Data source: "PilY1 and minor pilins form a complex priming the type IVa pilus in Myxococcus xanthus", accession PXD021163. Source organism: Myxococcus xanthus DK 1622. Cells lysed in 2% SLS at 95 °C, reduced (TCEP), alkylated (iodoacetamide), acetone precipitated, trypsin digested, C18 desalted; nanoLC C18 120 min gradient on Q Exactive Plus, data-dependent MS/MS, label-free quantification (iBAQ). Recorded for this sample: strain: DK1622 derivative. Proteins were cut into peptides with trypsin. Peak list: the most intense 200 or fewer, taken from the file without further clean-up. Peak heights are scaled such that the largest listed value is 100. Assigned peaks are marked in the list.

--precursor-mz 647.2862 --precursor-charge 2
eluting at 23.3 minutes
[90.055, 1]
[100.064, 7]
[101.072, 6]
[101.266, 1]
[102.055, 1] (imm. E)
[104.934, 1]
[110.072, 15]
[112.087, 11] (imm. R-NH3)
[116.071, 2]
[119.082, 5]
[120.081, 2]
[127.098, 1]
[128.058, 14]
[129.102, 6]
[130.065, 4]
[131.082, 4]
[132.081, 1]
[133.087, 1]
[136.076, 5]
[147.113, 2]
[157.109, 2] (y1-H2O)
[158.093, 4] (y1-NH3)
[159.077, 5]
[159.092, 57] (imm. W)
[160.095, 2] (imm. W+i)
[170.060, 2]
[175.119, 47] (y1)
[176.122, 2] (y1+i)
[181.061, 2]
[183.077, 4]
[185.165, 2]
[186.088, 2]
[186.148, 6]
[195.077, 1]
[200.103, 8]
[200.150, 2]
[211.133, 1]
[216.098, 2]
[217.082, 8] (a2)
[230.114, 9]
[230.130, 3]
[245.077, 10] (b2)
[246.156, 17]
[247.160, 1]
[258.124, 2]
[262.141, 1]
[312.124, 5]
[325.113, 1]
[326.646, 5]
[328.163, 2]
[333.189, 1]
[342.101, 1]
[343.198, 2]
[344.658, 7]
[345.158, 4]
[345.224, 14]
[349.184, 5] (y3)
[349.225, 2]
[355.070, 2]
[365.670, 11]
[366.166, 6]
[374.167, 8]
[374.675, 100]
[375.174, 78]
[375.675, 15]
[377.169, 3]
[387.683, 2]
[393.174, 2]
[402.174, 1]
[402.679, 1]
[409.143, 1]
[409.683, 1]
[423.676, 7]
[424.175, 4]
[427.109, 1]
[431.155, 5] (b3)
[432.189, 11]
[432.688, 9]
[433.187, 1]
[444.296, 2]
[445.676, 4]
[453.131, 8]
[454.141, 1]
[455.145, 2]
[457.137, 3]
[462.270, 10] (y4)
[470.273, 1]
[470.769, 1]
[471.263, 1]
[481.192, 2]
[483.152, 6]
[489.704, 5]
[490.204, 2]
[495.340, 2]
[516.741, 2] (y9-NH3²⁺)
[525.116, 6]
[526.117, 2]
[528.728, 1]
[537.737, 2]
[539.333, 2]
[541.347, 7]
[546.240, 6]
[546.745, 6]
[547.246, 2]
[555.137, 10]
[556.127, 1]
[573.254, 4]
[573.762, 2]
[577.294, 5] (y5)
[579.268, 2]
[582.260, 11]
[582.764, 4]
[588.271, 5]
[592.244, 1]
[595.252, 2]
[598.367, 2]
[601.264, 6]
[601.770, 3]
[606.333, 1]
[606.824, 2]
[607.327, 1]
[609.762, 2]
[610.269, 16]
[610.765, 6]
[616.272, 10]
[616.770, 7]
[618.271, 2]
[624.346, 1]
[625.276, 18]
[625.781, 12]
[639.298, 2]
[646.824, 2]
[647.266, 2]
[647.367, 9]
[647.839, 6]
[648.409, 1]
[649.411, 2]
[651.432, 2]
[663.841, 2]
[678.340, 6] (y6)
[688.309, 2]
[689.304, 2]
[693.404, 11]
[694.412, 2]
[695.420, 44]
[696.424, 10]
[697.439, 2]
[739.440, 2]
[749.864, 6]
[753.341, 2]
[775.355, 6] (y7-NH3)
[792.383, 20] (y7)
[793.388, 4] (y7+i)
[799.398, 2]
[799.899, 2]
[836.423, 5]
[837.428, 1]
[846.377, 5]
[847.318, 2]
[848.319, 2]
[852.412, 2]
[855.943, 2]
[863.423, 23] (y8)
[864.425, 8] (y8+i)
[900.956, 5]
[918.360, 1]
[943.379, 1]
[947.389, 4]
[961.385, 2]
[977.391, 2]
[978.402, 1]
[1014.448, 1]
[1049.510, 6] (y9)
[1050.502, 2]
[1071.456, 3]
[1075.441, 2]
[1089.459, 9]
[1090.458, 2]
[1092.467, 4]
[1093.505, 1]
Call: DEWANTDLSSR
Confidence: 99%
Modifications: none | Chemical formula: C53H80N16O22 | Monoisotopic mass: 1292.5633 Da | Matched intensity: 23% | Backbone bonds with an ion: 8 of 10 | From protein: PilG (pilG, O30384) | Precursor neutral mass: 1292.558 Da